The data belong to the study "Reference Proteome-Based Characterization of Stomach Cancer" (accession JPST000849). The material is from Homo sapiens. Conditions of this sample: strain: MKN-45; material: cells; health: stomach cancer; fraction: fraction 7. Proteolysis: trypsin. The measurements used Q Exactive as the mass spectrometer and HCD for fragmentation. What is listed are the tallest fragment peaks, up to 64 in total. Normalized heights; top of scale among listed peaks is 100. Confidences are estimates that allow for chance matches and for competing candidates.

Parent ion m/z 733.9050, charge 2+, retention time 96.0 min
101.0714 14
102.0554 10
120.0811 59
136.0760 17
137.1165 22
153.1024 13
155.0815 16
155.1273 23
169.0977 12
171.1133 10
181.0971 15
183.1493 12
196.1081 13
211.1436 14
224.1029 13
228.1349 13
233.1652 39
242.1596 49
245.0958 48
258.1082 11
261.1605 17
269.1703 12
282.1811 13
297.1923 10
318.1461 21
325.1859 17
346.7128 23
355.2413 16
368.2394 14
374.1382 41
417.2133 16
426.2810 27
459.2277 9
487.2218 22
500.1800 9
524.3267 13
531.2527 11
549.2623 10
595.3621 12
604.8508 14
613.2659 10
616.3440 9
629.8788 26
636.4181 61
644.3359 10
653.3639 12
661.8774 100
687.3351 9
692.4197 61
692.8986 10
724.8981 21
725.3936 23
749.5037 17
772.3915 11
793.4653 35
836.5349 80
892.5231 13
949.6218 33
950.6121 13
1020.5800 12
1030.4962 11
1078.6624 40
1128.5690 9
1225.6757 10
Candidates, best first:
1. GSPM(ox)EISLPIALSK(+8) (prob. 0.99)
PTMs: oxidation on M4 and a heavy SILAC label on K14
Calculated mass: 1465.7942 Da
Error: +0.9 ppm
Source protein: Leukotriene A-4 hydrolase (LTA4H, P09960)
Stretches of unproven order: G1-S2, P3-M4, P9-I10
Fragment matches:
101.0714 14 unassigned
102.0554 10 Imm-E
120.0811 59 unassigned
136.0760 17 unassigned
137.1165 22 y1-H2O
153.1024 13 unassigned
155.0815 16 unassigned
155.1273 23 y1
169.0977 12 unassigned
171.1133 10 unassigned
181.0971 15 unassigned
183.1493 12 unassigned
196.1081 13 unassigned
211.1436 14 unassigned
224.1029 13 b3-H2O
228.1349 13 unassigned
233.1652 39 unassigned
242.1596 49 y2
245.0958 48 unassigned
258.1082 11 unassigned
261.1605 17 unassigned
269.1703 12 unassigned
282.1811 13 internal PIA
297.1923 10 unassigned
318.1461 21 unassigned
325.1859 17 unassigned
346.7128 23 unassigned
355.2413 16 y3
368.2394 14 unassigned
374.1382 41 internal PM(ox)E
417.2133 16 unassigned
426.2810 27 y4
459.2277 9 unassigned
487.2218 22 internal PM(ox)EI
500.1800 9 b5-H2O
524.3267 13 unassigned
531.2527 11 unassigned
549.2623 10 unassigned
595.3621 12 unassigned
604.8508 14 unassigned
613.2659 10 b6-H2O
616.3440 9 unassigned
629.8788 26 y12-CH4SO++
636.4181 61 y6
644.3359 10 unassigned
653.3639 12 y12-NH3++
661.8774 100 y12++
687.3351 9 internal PM(ox)EISL
692.4197 61 unassigned
692.8986 10 unassigned
724.8981 21 prec-H2O++
725.3936 23 prec-NH3++
749.5037 17 y7
772.3915 11 unassigned
793.4653 35 unassigned
836.5349 80 y8
892.5231 13 unassigned
949.6218 33 y9
950.6121 13 unassigned
1020.5800 12 unassigned
1030.4962 11 unassigned
1078.6624 40 y10
1128.5690 9 unassigned
1225.6757 10 unassigned